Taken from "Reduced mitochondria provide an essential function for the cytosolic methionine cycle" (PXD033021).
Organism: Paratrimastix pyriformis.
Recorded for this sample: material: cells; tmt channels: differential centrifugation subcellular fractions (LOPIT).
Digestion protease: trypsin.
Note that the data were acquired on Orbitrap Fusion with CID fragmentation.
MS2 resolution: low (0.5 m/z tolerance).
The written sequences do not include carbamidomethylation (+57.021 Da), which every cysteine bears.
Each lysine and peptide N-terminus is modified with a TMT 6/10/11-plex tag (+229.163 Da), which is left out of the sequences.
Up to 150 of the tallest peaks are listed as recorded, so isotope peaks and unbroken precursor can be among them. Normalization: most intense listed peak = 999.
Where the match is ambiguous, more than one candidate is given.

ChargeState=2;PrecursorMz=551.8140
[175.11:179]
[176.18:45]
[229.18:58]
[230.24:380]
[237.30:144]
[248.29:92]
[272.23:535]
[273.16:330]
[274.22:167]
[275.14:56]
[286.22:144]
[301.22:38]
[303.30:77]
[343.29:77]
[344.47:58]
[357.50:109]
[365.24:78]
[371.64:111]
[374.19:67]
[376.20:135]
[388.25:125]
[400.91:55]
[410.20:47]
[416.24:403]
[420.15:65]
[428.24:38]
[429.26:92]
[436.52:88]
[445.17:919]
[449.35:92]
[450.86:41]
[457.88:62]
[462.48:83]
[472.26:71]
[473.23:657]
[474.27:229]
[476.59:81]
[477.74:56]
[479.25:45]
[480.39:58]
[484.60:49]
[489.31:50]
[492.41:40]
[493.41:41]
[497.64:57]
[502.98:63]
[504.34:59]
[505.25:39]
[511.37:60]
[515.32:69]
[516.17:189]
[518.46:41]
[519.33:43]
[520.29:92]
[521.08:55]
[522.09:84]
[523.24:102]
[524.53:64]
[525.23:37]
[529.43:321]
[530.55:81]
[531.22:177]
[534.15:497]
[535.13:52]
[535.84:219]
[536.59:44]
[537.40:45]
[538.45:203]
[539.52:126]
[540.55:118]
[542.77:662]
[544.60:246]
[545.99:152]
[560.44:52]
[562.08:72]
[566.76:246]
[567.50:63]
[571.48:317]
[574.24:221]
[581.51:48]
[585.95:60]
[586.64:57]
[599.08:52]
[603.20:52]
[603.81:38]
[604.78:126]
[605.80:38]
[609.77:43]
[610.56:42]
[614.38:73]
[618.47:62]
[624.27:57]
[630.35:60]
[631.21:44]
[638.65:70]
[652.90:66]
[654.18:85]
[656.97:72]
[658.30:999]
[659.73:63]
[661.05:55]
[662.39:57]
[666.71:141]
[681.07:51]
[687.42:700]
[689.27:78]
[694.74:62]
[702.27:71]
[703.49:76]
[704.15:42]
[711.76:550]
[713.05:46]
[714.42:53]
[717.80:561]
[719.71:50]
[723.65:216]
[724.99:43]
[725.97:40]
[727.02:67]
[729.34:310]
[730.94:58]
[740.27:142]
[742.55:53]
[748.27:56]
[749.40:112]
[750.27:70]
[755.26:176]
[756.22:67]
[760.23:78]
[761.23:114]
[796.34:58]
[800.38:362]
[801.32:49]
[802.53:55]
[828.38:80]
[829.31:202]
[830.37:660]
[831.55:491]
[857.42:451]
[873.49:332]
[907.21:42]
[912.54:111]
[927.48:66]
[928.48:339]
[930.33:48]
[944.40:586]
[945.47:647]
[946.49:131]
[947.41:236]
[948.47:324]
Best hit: WLEAAGAR
Chance of being right: 0.99
Error: +0.1 ppm; Bond coverage: 7 of 7; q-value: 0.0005; Protein: folate gamma-glutamyl hydrolase (PAPYR_10533, A0ABQ8U8L5); Neutral mass: 1101.613 Da; Order taken from the database: none
Interpreted peaks: y1 at 175.11 | y4 at 374.19 | a1 at 388.25 | b1 at 416.24 | y5 at 445.17 | b2-H2O at 511.37 | b2 at 529.43 | b2 isotope at 530.55 | p-H2O^2 at 542.77 | y6 at 574.24 | a3 at 630.35 | b3 at 658.30 | y7 at 687.42 | b4 at 729.34 | b5 at 800.38 | b5 isotope at 801.32 | b6 at 857.42 | b7 at 928.48